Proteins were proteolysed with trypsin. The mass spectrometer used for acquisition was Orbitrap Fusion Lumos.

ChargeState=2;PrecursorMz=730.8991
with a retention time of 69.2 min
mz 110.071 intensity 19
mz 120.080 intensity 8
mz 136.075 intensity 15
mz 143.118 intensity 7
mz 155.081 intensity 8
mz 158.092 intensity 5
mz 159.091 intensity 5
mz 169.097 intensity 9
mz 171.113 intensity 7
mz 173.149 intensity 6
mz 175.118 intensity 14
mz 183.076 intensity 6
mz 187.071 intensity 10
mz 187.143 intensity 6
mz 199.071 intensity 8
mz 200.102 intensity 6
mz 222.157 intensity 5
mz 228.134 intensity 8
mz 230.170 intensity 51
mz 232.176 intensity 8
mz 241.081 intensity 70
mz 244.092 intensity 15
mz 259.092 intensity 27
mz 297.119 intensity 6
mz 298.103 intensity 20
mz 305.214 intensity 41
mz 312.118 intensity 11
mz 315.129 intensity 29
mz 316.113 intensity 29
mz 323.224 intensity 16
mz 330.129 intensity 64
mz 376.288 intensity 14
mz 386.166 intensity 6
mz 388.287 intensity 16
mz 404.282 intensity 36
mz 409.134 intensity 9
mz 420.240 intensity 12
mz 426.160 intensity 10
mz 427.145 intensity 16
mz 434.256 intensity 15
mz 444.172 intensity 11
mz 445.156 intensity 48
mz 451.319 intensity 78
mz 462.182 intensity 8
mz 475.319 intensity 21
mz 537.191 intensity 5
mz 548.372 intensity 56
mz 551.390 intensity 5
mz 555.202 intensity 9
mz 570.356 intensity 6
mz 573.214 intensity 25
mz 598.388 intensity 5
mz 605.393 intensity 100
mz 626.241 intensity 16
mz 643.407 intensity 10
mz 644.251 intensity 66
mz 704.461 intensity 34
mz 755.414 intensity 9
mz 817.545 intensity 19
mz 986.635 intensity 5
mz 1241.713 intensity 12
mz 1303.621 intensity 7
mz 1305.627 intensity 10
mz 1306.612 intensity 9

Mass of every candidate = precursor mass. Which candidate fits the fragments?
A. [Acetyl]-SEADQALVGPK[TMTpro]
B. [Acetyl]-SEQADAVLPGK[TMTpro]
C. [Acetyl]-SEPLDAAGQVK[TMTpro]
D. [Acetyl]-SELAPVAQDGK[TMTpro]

The answer is A, [Acetyl]-SEADQALVGPK[TMTpro]. Matched b and y ions by option: 10 for A, 6 for B, 2 for C and 2 for D.

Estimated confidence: very high, 99%
Assigned peaks: 451.319 -> y1, 548.372 -> y2, 605.393 -> y3, 704.461 -> y4, 817.545 -> y5, 259.092 -> b2, 330.129 -> b3, 445.156 -> b4, 573.214 -> b5, 644.251 -> b6, 241.081 -> b2-18, 312.118 -> b3-18, 427.145 -> b4-18, 555.202 -> b5-18, 626.241 -> b6-18, 155.081 -> int. GP, 187.071 -> int. AD, 200.102 -> int. QA, 244.092 -> int. DQ, 298.103 -> int. EAD-18, 315.129 -> int. ADQ, 316.113 -> int. EAD, 386.166 -> int. ADQA, 444.172 -> int. EADQ, 305.214 -> intact tag